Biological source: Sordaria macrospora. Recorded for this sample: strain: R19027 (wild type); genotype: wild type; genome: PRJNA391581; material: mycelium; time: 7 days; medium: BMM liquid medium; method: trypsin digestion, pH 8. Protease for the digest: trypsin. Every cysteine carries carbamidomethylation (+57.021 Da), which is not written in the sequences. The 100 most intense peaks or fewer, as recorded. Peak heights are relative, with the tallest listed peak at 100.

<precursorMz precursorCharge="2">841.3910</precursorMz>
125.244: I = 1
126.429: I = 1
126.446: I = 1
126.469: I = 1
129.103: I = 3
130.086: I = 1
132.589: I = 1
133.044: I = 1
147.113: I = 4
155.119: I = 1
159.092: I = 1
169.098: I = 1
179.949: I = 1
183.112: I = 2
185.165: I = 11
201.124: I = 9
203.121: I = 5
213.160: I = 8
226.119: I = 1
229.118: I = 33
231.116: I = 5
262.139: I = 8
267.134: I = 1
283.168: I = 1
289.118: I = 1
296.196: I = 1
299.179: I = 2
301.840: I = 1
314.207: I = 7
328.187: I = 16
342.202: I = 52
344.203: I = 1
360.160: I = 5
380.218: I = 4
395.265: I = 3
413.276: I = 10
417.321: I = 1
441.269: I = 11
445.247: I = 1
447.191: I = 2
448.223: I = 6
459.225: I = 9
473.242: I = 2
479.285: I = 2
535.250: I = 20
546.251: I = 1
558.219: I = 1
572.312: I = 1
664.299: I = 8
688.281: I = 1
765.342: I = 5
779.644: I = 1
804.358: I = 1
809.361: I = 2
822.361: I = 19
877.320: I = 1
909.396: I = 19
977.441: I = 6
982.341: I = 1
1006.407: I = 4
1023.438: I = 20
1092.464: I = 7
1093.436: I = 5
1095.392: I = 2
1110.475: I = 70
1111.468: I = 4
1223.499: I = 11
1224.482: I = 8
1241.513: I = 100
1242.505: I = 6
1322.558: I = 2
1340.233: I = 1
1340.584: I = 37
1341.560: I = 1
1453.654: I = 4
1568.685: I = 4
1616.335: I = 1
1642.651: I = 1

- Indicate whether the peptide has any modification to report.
  No reportable modification.

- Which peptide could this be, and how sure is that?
  IDIVMSNSGTESWDK
Probability: 99%
Close rivals: nothing close

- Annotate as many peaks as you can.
  y11 = 1241.513, y10 = 1110.475, b3 = 342.202, y12 = 1340.584, b2 = 229.118, y9 = 1023.438, y4 = 535.250, y7 = 822.361, y8 = 909.396, int. DIV = 328.187, int. IV-CO = 185.165, b4 = 441.269, y11-H2O = 1223.499, a4 = 413.276, int. DIVM = 459.225, a2 = 201.124, int. IV = 213.160, y11-NH3 = 1224.482, y2 = 262.139, y5 = 664.299, a3 = 314.207, y10-H2O = 1092.464, y11 13C = 1242.505, y3 = 448.223, y10-NH3 = 1093.436, y6 = 765.342, int. VM = 231.116, int. VM-CO = 203.121, y13 = 1453.654, y9-NH3 = 1006.407, y14 = 1568.685, y1 = 147.113, y1-H2O = 129.103, y12-H2O = 1322.558, y1-NH3 = 130.086, y7-H2O = 804.358, imm. W = 159.092, b5 = 572.312, int. IVM = 344.203

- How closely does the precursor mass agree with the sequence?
  Computed m/z 841.3905, giving +0.6 ppm error.

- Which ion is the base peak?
  The signal at m/z 1241.513 corresponds to y11, namely the last 11 residues (MSNSGTESWDK), charge 1+.

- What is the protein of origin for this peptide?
  Putative tetrahydroxynaphthalene reductase (teh, A7DWM4), residues 93 to 107.

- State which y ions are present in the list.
  y1, y2, y3, y4, y5, y6, y7, y8, y9, y10, y11, y12, y13 and y14.